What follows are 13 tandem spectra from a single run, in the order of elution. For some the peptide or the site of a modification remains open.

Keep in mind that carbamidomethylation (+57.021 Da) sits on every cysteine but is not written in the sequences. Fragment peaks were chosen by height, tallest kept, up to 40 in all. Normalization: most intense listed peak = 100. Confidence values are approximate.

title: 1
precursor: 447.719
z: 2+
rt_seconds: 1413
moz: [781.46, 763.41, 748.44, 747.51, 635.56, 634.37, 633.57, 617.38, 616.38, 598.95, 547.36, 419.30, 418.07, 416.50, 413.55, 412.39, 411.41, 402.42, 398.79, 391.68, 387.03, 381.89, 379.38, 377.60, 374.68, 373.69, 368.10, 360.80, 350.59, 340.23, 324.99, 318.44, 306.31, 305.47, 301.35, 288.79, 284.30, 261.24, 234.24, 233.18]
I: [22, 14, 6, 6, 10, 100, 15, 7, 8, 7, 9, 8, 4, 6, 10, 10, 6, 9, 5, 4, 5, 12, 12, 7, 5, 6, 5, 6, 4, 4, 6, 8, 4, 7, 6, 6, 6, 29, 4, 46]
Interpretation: LFSNNGN[Deamidated]K
Match probability: 0.45
Runners-up: LFSNN[Deamidated]GNK (0.45)
The fragments leave the site open.
Assignments, assuming the first:
m/z 233.18: a2
m/z 261.24: b2
m/z 547.36: y5
m/z 616.38: b6-NH3 or y6-H2O
m/z 634.37: y6
m/z 635.56: y6 iso1
m/z 748.44: b7
m/z 763.41: y7-H2O
m/z 781.46: y7

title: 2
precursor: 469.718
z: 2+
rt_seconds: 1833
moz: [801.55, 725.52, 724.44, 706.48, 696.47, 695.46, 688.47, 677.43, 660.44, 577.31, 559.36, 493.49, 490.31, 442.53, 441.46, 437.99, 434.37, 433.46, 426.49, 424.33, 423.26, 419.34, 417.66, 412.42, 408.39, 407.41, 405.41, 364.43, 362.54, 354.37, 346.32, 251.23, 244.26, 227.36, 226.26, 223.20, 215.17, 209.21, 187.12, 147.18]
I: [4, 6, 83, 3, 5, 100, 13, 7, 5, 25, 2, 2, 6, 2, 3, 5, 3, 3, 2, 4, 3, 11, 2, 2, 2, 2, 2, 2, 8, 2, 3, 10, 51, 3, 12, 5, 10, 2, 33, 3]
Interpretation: TIM[Oxidation]SPMDK
Match probability: 0.99
Calculated mass: 937.4249 Da
Assignments:
m/z 147.18: y1
m/z 187.12: a2
m/z 215.17: b2
m/z 244.26: y2-H2O
m/z 362.54: y6^2
m/z 419.34: y7^2
m/z 490.31: y4
m/z 559.36: y5-H2O
m/z 577.31: y5
m/z 677.43: b6
m/z 706.48: y6-H2O
m/z 724.44: y6
m/z 725.52: y6 iso1

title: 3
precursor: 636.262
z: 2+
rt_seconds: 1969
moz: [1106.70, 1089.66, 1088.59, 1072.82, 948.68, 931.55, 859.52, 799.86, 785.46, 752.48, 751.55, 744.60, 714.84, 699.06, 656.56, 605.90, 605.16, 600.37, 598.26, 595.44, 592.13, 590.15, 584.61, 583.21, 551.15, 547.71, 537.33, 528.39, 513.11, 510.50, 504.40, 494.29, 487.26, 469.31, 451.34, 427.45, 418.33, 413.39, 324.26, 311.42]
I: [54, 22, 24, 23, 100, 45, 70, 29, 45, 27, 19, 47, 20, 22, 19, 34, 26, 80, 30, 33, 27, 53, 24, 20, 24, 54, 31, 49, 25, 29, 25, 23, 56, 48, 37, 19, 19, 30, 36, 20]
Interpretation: ANNLDQEYSAM[Oxidation]
Match probability: 0.99
Calculated mass: 1270.5136 Da | Specificity: one end was not made by the enzyme
Assignments:
m/z 324.26: y3
m/z 413.39: b4
m/z 487.26: y4
m/z 528.39: b5
m/z 656.56: b6
m/z 744.60: y6
m/z 785.46: b7
m/z 859.52: y7
m/z 931.55: b8-NH3
m/z 948.68: b8
m/z 1088.59: b10-H2O
m/z 1106.70: b10

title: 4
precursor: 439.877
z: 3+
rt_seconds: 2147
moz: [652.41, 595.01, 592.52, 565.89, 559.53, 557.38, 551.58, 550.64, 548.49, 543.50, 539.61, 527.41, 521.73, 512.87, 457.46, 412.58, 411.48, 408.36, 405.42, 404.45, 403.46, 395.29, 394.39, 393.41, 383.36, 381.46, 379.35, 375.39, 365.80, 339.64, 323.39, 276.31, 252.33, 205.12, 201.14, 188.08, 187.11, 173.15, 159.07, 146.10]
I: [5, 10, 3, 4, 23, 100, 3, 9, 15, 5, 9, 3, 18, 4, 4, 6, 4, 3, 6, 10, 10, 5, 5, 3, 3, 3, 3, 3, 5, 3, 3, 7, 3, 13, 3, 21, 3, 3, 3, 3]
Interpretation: N[Deamidated]FMYPIFQEK
Match probability: 0.85
Calculated mass: 1316.6111 Da
Assignments:
m/z 381.46: y6^2
m/z 394.39: b3
m/z 404.45: y3
m/z 521.73: b8^2
m/z 557.38: b4

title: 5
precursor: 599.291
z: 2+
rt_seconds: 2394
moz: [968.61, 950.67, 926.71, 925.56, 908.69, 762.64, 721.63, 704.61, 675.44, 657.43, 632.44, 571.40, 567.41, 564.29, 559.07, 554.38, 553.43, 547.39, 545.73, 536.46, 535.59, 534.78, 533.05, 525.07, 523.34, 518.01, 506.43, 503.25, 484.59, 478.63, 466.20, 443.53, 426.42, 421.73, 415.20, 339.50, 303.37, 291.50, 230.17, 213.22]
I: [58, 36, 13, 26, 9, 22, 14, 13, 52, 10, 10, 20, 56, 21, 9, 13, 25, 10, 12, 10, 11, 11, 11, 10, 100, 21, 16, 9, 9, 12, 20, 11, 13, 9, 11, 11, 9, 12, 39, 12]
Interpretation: YTPDPTPPVPN
Match probability: 0.85
Calculated mass: 1196.5714 Da | Specificity: one end was not made by the enzyme
Assignments:
m/z 213.22: y2-NH3
m/z 230.17: y2
m/z 426.42: y4
m/z 506.43: y5-NH3
m/z 523.34: y5
m/z 657.43: b6-H2O
m/z 675.44: b6
m/z 721.63: y7
m/z 950.67: b9-H2O
m/z 968.61: b9

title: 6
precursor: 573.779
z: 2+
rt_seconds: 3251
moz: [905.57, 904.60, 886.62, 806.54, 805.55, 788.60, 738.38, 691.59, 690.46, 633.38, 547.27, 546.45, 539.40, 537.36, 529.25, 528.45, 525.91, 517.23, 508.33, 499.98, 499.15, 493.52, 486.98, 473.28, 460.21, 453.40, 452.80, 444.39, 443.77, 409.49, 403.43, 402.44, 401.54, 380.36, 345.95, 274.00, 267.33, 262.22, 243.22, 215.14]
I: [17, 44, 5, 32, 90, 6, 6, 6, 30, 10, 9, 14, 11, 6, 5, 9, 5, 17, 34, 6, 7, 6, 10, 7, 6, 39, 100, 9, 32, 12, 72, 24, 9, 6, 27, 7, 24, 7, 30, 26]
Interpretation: LEVN[Deamidated]GSHFSR
Match probability: 0.98
Calculated mass: 1145.5465 Da
Assignments:
m/z 215.14: a2
m/z 243.22: b2
m/z 262.22: y2
m/z 345.95: y6^2
m/z 403.43: y7^2
m/z 409.49: y3
m/z 452.80: y8^2
m/z 486.98: b9^2
m/z 528.45: y4-H2O
m/z 546.45: y4
m/z 633.38: y5
m/z 690.46: y6
m/z 691.59: y6 iso1
m/z 738.38: b7
m/z 788.60: y7-NH3
m/z 805.55: y7
m/z 806.54: y7 iso1
m/z 886.62: y8-H2O
m/z 904.60: y8
m/z 905.57: y8 iso1

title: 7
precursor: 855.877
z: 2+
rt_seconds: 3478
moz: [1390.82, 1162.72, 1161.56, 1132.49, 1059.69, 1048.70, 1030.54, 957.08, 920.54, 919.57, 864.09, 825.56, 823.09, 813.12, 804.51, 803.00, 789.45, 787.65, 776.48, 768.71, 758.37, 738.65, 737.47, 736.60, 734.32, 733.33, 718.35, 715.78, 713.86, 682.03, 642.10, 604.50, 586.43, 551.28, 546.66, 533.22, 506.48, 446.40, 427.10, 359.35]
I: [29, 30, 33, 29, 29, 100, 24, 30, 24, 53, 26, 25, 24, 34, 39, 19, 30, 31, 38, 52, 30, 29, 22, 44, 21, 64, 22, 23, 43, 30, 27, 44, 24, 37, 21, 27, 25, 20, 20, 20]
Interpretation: FDASELEDAT[Formyl]ASSPSR
Match probability: 0.80
Runners-up: FDASELEDATAS[Formyl]SPSR (0.05)
The fragments leave the site open.
Assignments, assuming the first:
m/z 359.35: y3
m/z 446.40: y4
m/z 533.22: y5
m/z 586.43: y6-H2O
m/z 604.50: y6
m/z 733.33: y7
m/z 734.32: y7 iso1
m/z 804.51: y8
m/z 919.57: y9
m/z 920.54: y9 iso1
m/z 1030.54: y10-H2O
m/z 1048.70: y10
m/z 1161.56: y11
m/z 1162.72: y11 iso1

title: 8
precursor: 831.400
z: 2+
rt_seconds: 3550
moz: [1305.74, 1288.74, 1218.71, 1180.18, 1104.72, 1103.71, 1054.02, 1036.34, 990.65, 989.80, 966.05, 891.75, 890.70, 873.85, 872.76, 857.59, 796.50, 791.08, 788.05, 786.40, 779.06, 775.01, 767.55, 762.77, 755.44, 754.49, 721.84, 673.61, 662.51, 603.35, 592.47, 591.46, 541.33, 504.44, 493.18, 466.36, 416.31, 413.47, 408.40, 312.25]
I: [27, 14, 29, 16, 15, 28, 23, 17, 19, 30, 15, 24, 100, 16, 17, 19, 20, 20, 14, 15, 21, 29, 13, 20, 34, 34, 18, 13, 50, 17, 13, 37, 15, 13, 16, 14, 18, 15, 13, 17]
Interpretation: ELNSDNVS[Formyl]LASDLTR
Match probability: 0.90
Calculated mass: 1660.7904 Da
Assignments:
m/z 416.31: a4
m/z 504.44: y4
m/z 541.33: b5-H2O
m/z 591.46: y5
m/z 592.47: y5 iso1
m/z 662.51: y6
m/z 754.49: b7-H2O
m/z 890.70: y8
m/z 891.75: y8 iso1
m/z 989.80: y9
m/z 990.65: y9 iso1
m/z 1103.71: y10
m/z 1104.72: y10 iso1
m/z 1218.71: y11
m/z 1288.74: y12-NH3
m/z 1305.74: y12

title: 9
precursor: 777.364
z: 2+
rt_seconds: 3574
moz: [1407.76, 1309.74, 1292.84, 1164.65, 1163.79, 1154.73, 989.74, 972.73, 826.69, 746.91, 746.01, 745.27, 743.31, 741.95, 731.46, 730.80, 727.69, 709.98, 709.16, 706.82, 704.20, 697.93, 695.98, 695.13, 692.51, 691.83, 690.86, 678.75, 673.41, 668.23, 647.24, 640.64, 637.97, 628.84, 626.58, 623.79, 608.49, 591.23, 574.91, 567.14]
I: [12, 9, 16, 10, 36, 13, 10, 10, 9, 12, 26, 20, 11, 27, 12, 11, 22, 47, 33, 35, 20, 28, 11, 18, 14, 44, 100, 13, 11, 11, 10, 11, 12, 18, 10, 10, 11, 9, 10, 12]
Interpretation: FNESSYASHVS[Formyl]AVK
Match probability: 0.10
Runners-up: FNESSYAS[Formyl]HVSAVK (0.10); FNESS[Formyl]YASHVSAVK (0.05); FNES[Formyl]SYASHVSAVK (0.05)
The fragments leave the site open.
Assignments, assuming the first:
m/z 647.24: y12^2
m/z 704.20: y13^2
m/z 826.69: y8
m/z 972.73: y9-NH3
m/z 989.74: y9
m/z 1163.79: y11
m/z 1164.65: y11 iso1
m/z 1292.84: y12
m/z 1407.76: b13

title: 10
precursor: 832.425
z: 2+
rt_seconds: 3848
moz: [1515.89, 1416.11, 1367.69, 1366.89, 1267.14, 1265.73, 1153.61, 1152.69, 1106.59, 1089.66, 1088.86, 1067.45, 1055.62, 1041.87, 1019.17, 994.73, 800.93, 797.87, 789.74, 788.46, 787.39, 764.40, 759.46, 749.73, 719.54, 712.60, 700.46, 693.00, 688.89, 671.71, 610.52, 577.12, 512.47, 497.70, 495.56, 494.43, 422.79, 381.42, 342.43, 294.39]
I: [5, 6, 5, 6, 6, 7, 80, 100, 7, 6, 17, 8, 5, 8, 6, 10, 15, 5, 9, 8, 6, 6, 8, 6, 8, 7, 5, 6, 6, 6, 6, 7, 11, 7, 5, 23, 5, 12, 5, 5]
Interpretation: SPLTIPTTSLTEM[Oxidation]T[Formyl]K
Match probability: 0.10
Runners-up: SPLTIPTTSLT[Formyl]EM[Oxidation]TK (0.10); SPLTIPTTS[Formyl]LTEM[Oxidation]TK (0.05)
The fragments leave the site open.
Assignments, assuming the first:
m/z 381.42: b4-H2O
m/z 494.43: b5-H2O
m/z 495.56: b5-H2O iso1
m/z 512.47: b5
m/z 577.12: y10^2
m/z 994.73: b10-NH3
m/z 1055.62: y9
m/z 1152.69: y10
m/z 1153.61: y10 iso1
m/z 1265.73: y11
m/z 1366.89: y12
m/z 1367.69: y12 iso1

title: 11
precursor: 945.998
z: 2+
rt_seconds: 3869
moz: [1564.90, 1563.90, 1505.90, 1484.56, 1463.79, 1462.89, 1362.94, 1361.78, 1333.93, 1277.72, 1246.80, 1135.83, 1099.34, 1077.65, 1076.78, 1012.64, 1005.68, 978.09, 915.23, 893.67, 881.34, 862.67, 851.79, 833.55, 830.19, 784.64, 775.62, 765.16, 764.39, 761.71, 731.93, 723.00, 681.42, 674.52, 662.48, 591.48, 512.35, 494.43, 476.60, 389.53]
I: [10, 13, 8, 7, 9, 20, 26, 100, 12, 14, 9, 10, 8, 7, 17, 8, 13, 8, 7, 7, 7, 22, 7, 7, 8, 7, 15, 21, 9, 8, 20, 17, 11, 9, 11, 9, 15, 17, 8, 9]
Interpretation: TLLTTPTSATTES[Formyl]GIEIK
Match probability: 0.25
Runners-up: TLLTTPTSATT[Formyl]ESGIEIK (0.10); TLLTTPTSAT[Formyl]TESGIEIK (0.05)
The fragments leave the site open.
Assignments, assuming the first:
m/z 389.53: y3
m/z 494.43: y9-H2O^2
m/z 512.35: b5-H2O
m/z 674.52: y6
m/z 681.42: y13^2
m/z 723.00: y14-H2O^2
m/z 731.93: y14^2
m/z 830.19: y16-H2O^2
m/z 1005.68: y9
m/z 1076.78: y10
m/z 1077.65: y10 iso1
m/z 1246.80: y12-H2O
m/z 1361.78: y13
m/z 1362.94: y13 iso1
m/z 1462.89: y14
m/z 1463.79: y14 iso1
m/z 1563.90: y15
m/z 1564.90: y15 iso1

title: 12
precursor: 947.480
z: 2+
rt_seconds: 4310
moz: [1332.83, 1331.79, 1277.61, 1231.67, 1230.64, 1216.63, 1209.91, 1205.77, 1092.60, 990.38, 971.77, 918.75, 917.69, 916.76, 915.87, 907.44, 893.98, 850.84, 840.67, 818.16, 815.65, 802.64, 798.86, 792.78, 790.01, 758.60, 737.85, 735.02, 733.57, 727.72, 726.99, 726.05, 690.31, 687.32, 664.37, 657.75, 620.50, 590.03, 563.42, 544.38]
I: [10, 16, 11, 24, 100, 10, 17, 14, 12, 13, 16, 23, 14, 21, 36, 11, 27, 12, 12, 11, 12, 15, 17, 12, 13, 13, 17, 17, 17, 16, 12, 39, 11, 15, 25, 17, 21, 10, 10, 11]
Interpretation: [Formyl]-GLVQHTPTDDDISNLLK
Match probability: 0.80
Assignments:
m/z 563.42: b5
m/z 664.37: b6
m/z 687.32: y6
m/z 726.05: y13-H2O^2
m/z 733.57: a7
m/z 735.02: y13^2
m/z 802.64: y7
m/z 1092.60: b10
m/z 1230.64: y11
m/z 1231.67: y11 iso1
m/z 1331.79: y12
m/z 1332.83: y12 iso1

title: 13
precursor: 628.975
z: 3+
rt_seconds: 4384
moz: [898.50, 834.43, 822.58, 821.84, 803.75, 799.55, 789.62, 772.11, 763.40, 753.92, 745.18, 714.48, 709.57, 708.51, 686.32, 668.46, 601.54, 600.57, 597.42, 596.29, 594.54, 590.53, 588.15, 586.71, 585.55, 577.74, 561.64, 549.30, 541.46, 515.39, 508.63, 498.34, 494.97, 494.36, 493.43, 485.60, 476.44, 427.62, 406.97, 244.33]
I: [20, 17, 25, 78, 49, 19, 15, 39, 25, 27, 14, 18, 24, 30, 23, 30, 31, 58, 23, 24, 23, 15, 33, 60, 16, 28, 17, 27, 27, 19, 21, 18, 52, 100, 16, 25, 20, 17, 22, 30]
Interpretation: AHAM[Oxidation]ASTPS[Formyl]PSEIFAVPK
Match probability: 0.55
Runners-up: [Formyl]-AHAM[Oxidation]ASTPSPSEIFAVPK (0.15); AHAM[Oxidation]AS[Formyl]TPSPSEIFAVPK (0.10); AHAM[Oxidation]AST[Formyl]PSPSEIFAVPK (0.05)
The fragments leave the site open.
Assignments, assuming the first:
m/z 244.33: y2
m/z 494.36: y9^2
m/z 498.34: b5 or b10^2
m/z 561.64: y5
m/z 585.55: b6
m/z 600.57: y11^2
m/z 668.46: b7-H2O
m/z 686.32: b7
m/z 772.11: b15^2
m/z 803.75: y15^2 or y7
m/z 821.84: b16^2
m/z 898.50: b9

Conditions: Organism: Drosophila melanogaster. Conditions of this sample: strain: S2; material: cells, immunoprecipitated gel band. Proteins were cut into peptides with trypsin. Acquired on LTQ Orbitrap Elite with CID. Fragment tolerance: 0.5 m/z.